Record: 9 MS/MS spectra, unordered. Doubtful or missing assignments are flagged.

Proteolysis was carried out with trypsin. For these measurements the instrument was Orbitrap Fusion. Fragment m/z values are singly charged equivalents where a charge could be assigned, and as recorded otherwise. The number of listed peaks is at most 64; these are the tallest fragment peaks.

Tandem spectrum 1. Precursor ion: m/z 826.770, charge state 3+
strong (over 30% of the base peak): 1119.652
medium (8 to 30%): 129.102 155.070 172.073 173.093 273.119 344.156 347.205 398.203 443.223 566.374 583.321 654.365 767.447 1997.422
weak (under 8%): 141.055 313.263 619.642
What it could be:
1. ATGNVSTAELQDATPAALLAHVTAR (fairly high)
Peak identities:
- 172.073: GN internal
- 173.093: b2
- 273.119: TGN internal
- 344.156: b4
- 347.205: y3
- 443.223: b5
- 583.321: y5
- 654.365: y6
- 767.447: y7
- 1119.652: y11

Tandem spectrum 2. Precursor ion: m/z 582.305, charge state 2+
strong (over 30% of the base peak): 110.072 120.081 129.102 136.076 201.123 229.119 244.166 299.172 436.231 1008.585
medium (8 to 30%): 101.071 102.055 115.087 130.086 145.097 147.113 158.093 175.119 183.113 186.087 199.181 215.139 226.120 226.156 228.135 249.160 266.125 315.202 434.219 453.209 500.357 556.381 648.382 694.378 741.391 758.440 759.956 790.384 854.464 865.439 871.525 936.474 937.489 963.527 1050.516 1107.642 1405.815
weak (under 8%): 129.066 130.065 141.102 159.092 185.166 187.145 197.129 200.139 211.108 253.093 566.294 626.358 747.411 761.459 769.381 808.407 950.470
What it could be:
1. INAGNLFAGMR (high)
Peak identities:
- 120.081: imm. F
- 158.093: y1-NH3
- 175.119: y1
- 200.139: a2
- 211.108: b2-NH3
- 228.135: b2
- 299.172: b3
- 434.219: y4
- 453.209: b5-NH3
- 566.294: b6-NH3
- 694.378: y6
- 865.439: y8
- 936.474: y9
- 1050.516: y10

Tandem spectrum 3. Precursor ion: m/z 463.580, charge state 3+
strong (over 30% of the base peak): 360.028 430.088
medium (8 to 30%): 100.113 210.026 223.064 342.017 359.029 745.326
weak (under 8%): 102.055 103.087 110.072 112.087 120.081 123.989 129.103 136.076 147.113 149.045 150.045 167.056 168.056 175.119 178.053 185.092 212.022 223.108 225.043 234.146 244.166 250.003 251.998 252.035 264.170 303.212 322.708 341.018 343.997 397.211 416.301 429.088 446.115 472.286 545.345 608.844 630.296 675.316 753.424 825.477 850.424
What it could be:
1. DGGRPFDVELKR (fairly high)
Peak identities:
- 102.055: imm. E
- 112.087: imm. R-NH3
- 120.081: imm. F
- 175.119: y1
- 264.170: y4-H2O^2
- 303.212: y2
- 322.708: y5^2
- 416.301: y3
- 545.345: y4
- 608.844: y10^2
- 630.296: b6
- 745.326: b7

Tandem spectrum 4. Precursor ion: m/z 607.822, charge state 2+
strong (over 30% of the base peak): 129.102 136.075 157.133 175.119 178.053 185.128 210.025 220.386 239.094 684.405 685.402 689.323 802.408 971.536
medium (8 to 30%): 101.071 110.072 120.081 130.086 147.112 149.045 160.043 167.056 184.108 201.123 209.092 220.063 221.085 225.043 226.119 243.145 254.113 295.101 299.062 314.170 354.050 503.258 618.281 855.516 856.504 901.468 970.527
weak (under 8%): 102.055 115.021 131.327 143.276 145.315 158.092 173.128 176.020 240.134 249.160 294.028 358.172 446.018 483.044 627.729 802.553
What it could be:
1. LAEVLADQAER (high)
Peak identities:
- 101.071: imm. Q
- 102.055: imm. E
- 157.133: a2
- 158.092: y1-NH3
- 175.119: y1
- 185.128: b2
- 314.170: b3
- 358.172: y3-NH3
- 503.258: y4
- 618.281: y5
- 689.323: y6
- 802.408: y7
- 901.468: y8

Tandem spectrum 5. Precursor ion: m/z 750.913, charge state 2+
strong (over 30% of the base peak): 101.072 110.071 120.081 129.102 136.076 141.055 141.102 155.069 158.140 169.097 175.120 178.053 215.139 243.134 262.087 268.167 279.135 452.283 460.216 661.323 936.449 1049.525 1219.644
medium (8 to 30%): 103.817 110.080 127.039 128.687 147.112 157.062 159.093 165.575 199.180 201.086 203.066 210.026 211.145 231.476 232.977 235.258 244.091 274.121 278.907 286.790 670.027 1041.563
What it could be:
1. APLGLIQFGSNLDR (fairly high)
Peak identities:
- 101.072: imm. Q
- 120.081: imm. F
- 141.102: a2
- 169.097: b2
- 175.120: y1
- 452.283: b5
- 460.216: y8-NH3^2
- 661.323: y6
- 936.449: y8
- 1049.525: y9
- 1219.644: y11

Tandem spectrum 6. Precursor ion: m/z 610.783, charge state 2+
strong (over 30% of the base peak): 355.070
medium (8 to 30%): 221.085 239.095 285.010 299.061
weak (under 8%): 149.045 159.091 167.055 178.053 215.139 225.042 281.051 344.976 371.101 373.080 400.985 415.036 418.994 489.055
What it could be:
1. IEWDTDQWK (low)
Peak identities:
- 159.091: imm. W
- 215.139: a2

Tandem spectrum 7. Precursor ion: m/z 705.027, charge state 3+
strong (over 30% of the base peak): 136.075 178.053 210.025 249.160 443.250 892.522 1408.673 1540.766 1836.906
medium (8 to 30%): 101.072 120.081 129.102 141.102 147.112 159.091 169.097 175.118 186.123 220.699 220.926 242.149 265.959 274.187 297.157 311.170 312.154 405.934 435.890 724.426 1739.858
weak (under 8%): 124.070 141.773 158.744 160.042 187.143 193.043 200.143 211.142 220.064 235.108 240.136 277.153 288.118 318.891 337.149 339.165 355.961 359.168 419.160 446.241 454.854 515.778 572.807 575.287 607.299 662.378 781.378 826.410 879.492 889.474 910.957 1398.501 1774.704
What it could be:
1. LYPAQPQGDLQLVDDRER (fairly high)
Peak identities:
- 101.072: imm. Q
- 136.075: imm. Y
- 175.118: y1
- 249.160: a2
- 277.153: b2
- 297.157: PAQ internal
- 337.149: y5-NH3^2
- 575.287: y4
- 781.378: b7-NH3
- 1540.766: y13
- 1739.858: y15
- 1836.906: y16

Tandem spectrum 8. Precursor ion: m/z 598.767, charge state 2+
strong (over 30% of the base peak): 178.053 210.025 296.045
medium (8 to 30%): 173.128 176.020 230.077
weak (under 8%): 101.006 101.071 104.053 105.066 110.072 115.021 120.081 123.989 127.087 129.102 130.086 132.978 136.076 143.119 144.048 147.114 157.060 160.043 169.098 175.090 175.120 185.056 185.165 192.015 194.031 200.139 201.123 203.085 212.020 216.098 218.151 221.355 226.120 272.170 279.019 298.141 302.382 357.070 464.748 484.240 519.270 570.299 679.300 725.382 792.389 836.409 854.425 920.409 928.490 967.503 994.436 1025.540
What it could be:
1. AMSDLC[Carbamidomethyl]AAAMR (fairly high)
Peak identities:
- 104.053: imm. M
- 175.090: a2
- 175.120: y1
- 203.085: b2
- 519.270: y5
- 679.300: y6
- 792.389: y7
- 994.436: y9

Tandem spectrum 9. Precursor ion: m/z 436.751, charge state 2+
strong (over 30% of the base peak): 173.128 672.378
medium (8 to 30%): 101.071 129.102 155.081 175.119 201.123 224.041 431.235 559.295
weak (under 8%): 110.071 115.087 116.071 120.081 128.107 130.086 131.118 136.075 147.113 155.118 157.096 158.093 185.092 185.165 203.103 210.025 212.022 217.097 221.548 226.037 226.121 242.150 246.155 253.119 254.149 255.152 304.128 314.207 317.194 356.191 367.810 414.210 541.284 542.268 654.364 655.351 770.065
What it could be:
1. TVLQNAAR (high)
Peak identities:
- 101.071: imm. Q
- 158.093: y1-NH3
- 173.128: a2
- 175.119: y1
- 201.123: b2
- 242.150: LQ internal
- 246.155: y2
- 314.207: b3
- 317.194: y3
- 356.191: LQN internal
- 414.210: y4-NH3
- 431.235: y4
- 542.268: y5-NH3
- 559.295: y5
- 655.351: y6-NH3
- 672.378: y6